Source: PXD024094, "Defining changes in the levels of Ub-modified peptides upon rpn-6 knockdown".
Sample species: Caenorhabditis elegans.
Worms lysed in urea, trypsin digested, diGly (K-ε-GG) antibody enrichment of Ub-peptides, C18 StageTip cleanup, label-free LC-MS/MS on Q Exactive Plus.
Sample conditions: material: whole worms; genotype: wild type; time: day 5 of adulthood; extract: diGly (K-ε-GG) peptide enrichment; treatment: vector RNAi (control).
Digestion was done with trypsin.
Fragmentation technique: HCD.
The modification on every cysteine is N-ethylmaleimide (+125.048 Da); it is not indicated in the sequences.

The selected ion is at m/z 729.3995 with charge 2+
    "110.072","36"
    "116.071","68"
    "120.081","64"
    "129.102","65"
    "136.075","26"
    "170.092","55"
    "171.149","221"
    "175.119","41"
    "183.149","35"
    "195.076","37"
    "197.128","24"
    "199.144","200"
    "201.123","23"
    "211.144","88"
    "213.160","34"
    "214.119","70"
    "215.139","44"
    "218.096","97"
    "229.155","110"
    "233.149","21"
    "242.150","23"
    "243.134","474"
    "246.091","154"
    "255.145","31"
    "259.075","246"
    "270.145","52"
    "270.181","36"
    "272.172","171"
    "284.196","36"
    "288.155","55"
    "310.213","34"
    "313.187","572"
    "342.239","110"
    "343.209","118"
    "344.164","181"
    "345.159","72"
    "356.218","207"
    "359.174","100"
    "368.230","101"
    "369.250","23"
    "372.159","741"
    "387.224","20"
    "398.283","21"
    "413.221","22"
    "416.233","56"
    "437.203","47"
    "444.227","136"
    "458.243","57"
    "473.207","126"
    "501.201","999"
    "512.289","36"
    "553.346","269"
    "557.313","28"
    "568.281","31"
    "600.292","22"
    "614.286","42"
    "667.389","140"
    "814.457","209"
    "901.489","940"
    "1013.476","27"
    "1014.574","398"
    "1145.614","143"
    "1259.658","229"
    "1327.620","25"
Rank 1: VVNMISFNPIAPR [firm, 99%]
Modifications: none | Formula: C66H108N18O17S | Theoretical neutral mass: 1456.7861 Da | Bond coverage: 10 of 12 | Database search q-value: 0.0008 | Termini: one end was not made by the enzyme
Peak assignments: y1 = 175.119; y2 = 272.172; y3 = 343.209; y5 = 553.346; y6 = 667.389; y7 = 814.457; y8 = 901.489; y9 = 1014.574; y10 = 1145.614; y11 = 1259.658; b2 = 199.144; b3 = 313.187; b4 = 444.227; b5 = 557.313; y2-NH3 = 255.145; a2 = 171.149; a4 = 416.233; PI-CO internal = 183.149; IS internal = 201.123; PI internal = 211.144; VN internal = 214.119; NM-CO internal = 218.096; NM internal = 246.091; VNM internal = 345.159; NMI internal = 359.174; VNMI internal = 458.243; immonium F = 120.081